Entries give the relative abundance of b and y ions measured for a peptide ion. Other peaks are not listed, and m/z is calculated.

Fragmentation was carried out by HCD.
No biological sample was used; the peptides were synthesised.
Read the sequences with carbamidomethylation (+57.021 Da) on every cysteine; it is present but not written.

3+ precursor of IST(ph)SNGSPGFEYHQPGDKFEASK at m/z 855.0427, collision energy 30
<pre>
m/z 147.113 I 4 <y1>
m/z 201.123 I 14 <b2>
m/z 234.145 I 3 <y2>
m/z 305.182 I 7 <y3>
m/z 382.137 I 5 <b3>
m/z 434.225 I 3 <y4>
m/z 441.222 I 2 <y8^2>
m/z 489.748 I 4 <y9^2>
m/z 581.293 I 6 <y5>
m/z 622.307 I 6 <y11^2>
m/z 703.839 I 5 <y12^2>
m/z 709.388 I 11 <y6>
m/z 768.360 I 6 <y13^2>
m/z 870.405 I 8 <y15^2>
m/z 881.436 I 3 <y8>
m/z 918.931 I 100 <y16^2>
m/z 962.447 I 18 <y17^2>
m/z 978.489 I 59 <y9>
m/z 990.958 I 35 <y18^2>
m/z 1047.979 I 16 <y19^2>
m/z 1091.495 I 16 <y20^2>
m/z 1106.548 I 5 <y10>
m/z 1225.518 I 3 <y22^2>
m/z 1243.607 I 4 <y11>
m/z 1406.670 I 3 <y12>
</pre>

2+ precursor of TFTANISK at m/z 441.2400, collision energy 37
<pre>
m/z 147.113 I 38 <y1>
m/z 234.145 I 100 <y2>
m/z 249.123 I 38 <b2>
m/z 347.229 I 38 <y3>
m/z 461.272 I 33 <y4>
m/z 532.309 I 38 <y5>
m/z 633.357 I 95 <y6>
m/z 780.425 I 5 <y7>
</pre>

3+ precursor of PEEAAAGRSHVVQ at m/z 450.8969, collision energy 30
<pre>
m/z 147.076 I 99 <y1>
m/z 227.103 I 22 <b2>
m/z 246.145 I 27 <y2>
m/z 356.145 I 11 <b3>
m/z 427.182 I 6 <b4>
m/z 503.739 I 100 <b10^2>
m/z 553.273 I 33 <b11^2>
m/z 562.794 I 6 <y11^2>
m/z 602.807 I 8 <b12^2>
m/z 627.315 I 7 <y12^2>
m/z 782.427 I 4 <y7>
m/z 853.464 I 6 <y8>
m/z 1006.470 I 12 <b10>
</pre>

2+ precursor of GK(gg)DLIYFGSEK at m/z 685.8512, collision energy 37
<pre>
m/z 147.113 I 18 <y1>
m/z 276.155 I 15 <y2>
m/z 284.142 I 2 <y5^2>
m/z 300.167 I 17 <b2>
m/z 363.187 I 27 <y3>
m/z 415.194 I 20 <b3>
m/z 420.209 I 77 <y4>
m/z 528.278 I 10 <b4>
m/z 567.277 I 86 <y5>
m/z 641.362 I 4 <b5>
m/z 730.341 I 100 <y6>
m/z 804.425 I 2 <b6>
m/z 843.425 I 43 <y7>
m/z 956.509 I 23 <y8>
m/z 1071.536 I 45 <y9>
</pre>

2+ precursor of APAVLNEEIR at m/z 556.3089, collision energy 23
<pre>
m/z 169.097 I 27 <b2>
m/z 175.119 I 6 <y1>
m/z 240.134 I 30 <b3>
m/z 288.203 I 14 <y2>
m/z 339.203 I 37 <b4>
m/z 387.211 I 2 <y6^2>
m/z 417.246 I 4 <y3>
m/z 452.287 I 15 <b5>
m/z 472.264 I 5 <y8^2>
m/z 520.790 I 100 <y9^2>
m/z 546.288 I 7 <y4>
m/z 566.330 I 3 <b6>
m/z 660.331 I 26 <y5>
m/z 695.372 I 1 <b7>
m/z 773.415 I 41 <y6>
m/z 824.415 I 4 <b8>
m/z 872.484 I 15 <y7>
m/z 937.499 I 2 <b9>
m/z 943.521 I 21 <y8>
m/z 1040.573 I 1 <y9>
</pre>

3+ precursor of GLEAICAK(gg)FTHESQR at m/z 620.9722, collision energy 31
<pre>
m/z 171.113 I 44 <b2>
m/z 175.119 I 14 <y1>
m/z 300.155 I 23 <b3>
m/z 371.193 I 20 <b4>
m/z 390.210 I 12 <y3>
m/z 484.277 I 5 <b5>
m/z 519.252 I 16 <y4>
m/z 573.786 I 12 <y8^2>
m/z 609.305 I 40 <y9^2>
m/z 656.311 I 16 <y5>
m/z 689.320 I 100 <y10^2>
m/z 715.344 I 11 <b7>
m/z 745.862 I 51 <y11^2>
m/z 757.359 I 14 <y6>
m/z 781.381 I 64 <y12^2>
m/z 845.902 I 52 <y13^2>
m/z 904.427 I 21 <y7>
m/z 1146.565 I 8 <y8>
m/z 1217.602 I 6 <y9>
m/z 1377.633 I 3 <y10>
</pre>

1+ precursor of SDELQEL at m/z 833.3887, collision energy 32
<pre>
m/z 132.102 I 14 <y1>
m/z 203.066 I 42 <b2>
m/z 332.109 I 100 <b3>
m/z 389.203 I 8 <y3>
m/z 445.193 I 30 <b4>
m/z 573.251 I 7 <b5>
m/z 702.294 I 7 <b6>
</pre>

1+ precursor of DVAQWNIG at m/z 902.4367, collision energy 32
<pre>
m/z 215.103 I 100 <b2>
m/z 286.140 I 51 <b3>
m/z 303.166 I 31 <y3>
m/z 414.198 I 67 <b4>
m/z 489.246 I 10 <y4>
m/z 600.278 I 44 <b5>
m/z 714.321 I 18 <b6>
m/z 827.405 I 18 <b7>
</pre>

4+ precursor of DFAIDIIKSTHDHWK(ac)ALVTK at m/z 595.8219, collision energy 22
<pre>
m/z 263.103 I 10 <b2>
m/z 334.140 I 3 <b3>
m/z 607.012 I 1 <y15^3>
m/z 645.355 I 7 <y16^3>
m/z 683.049 I 17 <y17^3>
m/z 706.728 I 100 <y18^3>
m/z 755.751 I 1 <y19^3>
</pre>